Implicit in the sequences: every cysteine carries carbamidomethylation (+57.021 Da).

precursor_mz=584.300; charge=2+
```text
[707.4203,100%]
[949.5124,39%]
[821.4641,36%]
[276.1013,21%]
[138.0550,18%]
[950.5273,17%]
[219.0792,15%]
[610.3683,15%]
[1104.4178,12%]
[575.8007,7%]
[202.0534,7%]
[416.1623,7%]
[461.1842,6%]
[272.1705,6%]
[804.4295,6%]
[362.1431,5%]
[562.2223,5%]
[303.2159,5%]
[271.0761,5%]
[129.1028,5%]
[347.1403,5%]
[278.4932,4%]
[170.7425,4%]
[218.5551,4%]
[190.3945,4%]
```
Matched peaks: 707.42 y6 | 949.51 y9 | 821.46 y7 | 276.10 b3 | 219.08 b2 | 610.37 y5 | 461.18 b5 | 272.17 y2 | 804.43 y7-NH3 | 347.14 b4
Shortlist:
- AM(+15.99)GANPPLQPR: 99%
Calculated monoisotopic mass: 1166.5866 Da
Share of listed intensity explained: 69%
Cleavages seen: 6 of 10
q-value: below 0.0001
Measured neutral mass: 1166.585 Da
Residues whose order the peaks leave open: A1-M2, P7-Q9, P10-R11

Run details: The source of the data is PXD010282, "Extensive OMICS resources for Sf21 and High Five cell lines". The study's record names Spodoptera frugiperda and Trichoplusia ni. The sample: strain: High Five; material: cells; extract: tryptic peptides, high pH reversed-phase prefractionated; method: MaxQuant Andromeda peak list, HCD FTMS. Proteins were digested with trypsin. Processing: isotope clusters collapsed and converted to charge 1; other peaks left as measured.